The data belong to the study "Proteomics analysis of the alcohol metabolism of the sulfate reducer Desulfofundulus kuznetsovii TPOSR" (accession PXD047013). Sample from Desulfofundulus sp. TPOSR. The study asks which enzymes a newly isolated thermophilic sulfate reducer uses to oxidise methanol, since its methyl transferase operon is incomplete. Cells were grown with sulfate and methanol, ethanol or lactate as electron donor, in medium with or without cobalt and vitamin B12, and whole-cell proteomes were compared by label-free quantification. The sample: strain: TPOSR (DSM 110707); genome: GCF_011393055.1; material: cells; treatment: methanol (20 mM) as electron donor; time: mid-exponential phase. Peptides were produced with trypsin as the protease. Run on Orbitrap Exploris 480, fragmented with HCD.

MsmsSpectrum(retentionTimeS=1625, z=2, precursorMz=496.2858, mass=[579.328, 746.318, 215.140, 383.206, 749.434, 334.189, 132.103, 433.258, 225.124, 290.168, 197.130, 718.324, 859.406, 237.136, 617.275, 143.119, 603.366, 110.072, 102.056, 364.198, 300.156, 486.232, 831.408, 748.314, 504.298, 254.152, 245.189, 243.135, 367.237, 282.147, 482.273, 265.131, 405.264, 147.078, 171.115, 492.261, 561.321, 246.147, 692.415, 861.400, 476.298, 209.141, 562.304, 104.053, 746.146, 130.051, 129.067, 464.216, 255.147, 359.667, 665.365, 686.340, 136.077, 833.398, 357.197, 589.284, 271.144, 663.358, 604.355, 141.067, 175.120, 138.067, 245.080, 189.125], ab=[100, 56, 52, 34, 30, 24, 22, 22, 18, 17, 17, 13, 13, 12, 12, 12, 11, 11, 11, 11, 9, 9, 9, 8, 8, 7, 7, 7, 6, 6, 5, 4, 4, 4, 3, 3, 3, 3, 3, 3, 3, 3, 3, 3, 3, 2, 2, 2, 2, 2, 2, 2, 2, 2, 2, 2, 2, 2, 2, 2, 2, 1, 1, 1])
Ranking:
  ELGLPVHVQ - 99%
Modifications: none
Formula: C45H74N12O13
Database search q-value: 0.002
Assignments:
* 102.056 = a1
* 110.072 = imm(H)
* 129.067 = y1-H2O
* 130.051 = y1-NH3
* 143.119 = internal-LG-CO
* 147.078 = y1
* 171.115 = internal-LG
* 197.130 = internal-PV
* 209.141 = internal-VH-CO
* 215.140 = a2
* 225.124 = b2-H2O
* 237.136 = internal-VH
* 243.135 = b2
* 246.147 = y2
* 282.147 = b3-H2O
* 290.168 = y5^2+
* 300.156 = b3
* 334.189 = internal-PVH
* 367.237 = internal-GLPV
* 383.206 = y3
* 433.258 = internal-PVHV
* 482.273 = y4
* 562.304 = y5-NH3
* 579.328 = y5
* 692.415 = y6
* 749.434 = y7